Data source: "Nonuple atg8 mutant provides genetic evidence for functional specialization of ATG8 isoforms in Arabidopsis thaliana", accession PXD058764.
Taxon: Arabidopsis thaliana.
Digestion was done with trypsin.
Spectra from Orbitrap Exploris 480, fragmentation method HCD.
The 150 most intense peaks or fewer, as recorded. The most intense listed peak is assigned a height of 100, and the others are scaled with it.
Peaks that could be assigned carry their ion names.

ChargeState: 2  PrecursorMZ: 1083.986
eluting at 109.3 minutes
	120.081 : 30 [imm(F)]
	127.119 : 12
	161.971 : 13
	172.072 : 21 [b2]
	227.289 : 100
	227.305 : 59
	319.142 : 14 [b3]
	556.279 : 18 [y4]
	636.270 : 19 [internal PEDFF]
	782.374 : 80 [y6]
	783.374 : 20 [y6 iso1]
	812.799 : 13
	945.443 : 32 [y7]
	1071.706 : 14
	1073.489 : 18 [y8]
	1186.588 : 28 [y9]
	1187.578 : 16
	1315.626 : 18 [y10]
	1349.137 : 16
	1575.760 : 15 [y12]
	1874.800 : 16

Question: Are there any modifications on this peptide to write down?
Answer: None.

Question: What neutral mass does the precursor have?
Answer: First m/z − 1.00728, then × 2: 2165.957 Da.

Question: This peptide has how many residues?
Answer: Peptide length = 18 residues.

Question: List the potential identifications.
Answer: GNFTDGPYEIQYPEDFFK [near certain, 99%]

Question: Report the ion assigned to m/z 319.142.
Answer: m/z 319.142 = b3; the first 3 residues (GNF), charge 1+.

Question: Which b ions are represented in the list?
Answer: b2 and b3.

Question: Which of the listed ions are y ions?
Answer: y4, y6, y7, y8, y9, y10 and y12.

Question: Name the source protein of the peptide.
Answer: Mannosylglycoprotein endo-beta-mannosidase (EBM, Q75W54), residues 521 to 538; number of other genes with the same peptide: 2.